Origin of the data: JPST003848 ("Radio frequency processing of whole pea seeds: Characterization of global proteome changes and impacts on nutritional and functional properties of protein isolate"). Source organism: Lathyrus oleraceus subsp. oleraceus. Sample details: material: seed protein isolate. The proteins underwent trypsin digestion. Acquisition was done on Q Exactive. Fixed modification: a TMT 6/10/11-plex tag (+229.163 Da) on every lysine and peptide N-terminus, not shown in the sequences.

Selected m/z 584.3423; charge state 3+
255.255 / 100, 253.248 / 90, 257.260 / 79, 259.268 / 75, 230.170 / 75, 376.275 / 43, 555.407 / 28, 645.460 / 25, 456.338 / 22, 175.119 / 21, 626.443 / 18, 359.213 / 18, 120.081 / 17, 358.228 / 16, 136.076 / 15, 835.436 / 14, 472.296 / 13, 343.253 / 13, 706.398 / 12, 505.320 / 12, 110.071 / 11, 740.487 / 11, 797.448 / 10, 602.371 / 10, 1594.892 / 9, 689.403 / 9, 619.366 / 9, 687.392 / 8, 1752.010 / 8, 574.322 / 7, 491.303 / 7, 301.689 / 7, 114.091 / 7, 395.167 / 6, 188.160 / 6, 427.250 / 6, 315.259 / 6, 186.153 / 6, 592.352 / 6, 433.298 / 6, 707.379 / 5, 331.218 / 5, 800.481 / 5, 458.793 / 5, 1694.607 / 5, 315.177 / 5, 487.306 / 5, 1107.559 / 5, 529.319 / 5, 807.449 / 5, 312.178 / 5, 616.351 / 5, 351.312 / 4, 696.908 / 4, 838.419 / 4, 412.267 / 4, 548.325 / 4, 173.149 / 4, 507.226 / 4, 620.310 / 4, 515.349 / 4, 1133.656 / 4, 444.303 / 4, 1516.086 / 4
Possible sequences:
1) ELFSEVGDLKR | secure, 99%
Modifications: only the fixed ones; Chemical formula: C73[13C]8H133N17[15N]2O23; Theoretical neutral mass: 1750.0031 Da; Matched intensity: 24%; Cleavages seen: 7 of 10; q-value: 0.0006; From protein: THO complex subunit 4A (KIW84_075973, A0A9D4VV41); Residues: 107-117; Taxon: Pisum sativum
Assignments: 175.12 -> y1, 645.46 -> y3, 458.79 -> y6(2+), 696.91 -> y10(2+), 359.21 -> b1, 472.30 -> b2, 619.37 -> b3, 706.40 -> b4, 835.44 -> b5, 515.35 -> y2-NH3, 800.48 -> y5-NH3, 331.22 -> a1, 444.30 -> a2, 807.45 -> a5, 120.08 -> imm(F), 230.17 -> tag ion